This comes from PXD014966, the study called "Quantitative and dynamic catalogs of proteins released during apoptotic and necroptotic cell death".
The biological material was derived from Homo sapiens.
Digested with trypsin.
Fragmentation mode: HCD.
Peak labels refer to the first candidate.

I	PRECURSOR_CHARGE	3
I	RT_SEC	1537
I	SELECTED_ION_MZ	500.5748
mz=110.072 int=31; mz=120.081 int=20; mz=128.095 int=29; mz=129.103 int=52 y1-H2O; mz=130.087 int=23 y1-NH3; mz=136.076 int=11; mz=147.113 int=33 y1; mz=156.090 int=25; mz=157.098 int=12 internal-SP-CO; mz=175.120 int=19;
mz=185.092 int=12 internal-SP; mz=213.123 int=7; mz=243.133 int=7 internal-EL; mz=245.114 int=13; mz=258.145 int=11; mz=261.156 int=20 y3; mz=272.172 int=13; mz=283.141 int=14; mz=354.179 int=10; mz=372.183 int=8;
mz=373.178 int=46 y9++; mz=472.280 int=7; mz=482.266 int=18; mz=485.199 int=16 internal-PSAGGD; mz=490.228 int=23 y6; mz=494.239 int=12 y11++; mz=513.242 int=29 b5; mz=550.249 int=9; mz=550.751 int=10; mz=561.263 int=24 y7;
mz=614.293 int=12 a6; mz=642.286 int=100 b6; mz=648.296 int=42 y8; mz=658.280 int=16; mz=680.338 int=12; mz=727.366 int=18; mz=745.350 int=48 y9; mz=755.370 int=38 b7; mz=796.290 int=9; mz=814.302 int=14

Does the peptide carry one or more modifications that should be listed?
No, none.

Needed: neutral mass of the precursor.
1498.703 Da; that is (m/z − 1.00728) times 3.

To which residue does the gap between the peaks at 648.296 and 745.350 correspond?
The spacing comes out at 97.054. That corresponds to proline (P), residue mass 97.053.

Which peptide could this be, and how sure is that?
GRSPDELPSAGGDGGK [0.99]

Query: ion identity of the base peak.
The m/z 642.286 peak is b6, meaning the first 6 residues (GRSPDE), charge 1+.

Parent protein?
Protein diaphanous homolog 1 (DIAPH1, O60610), residues 20 to 35.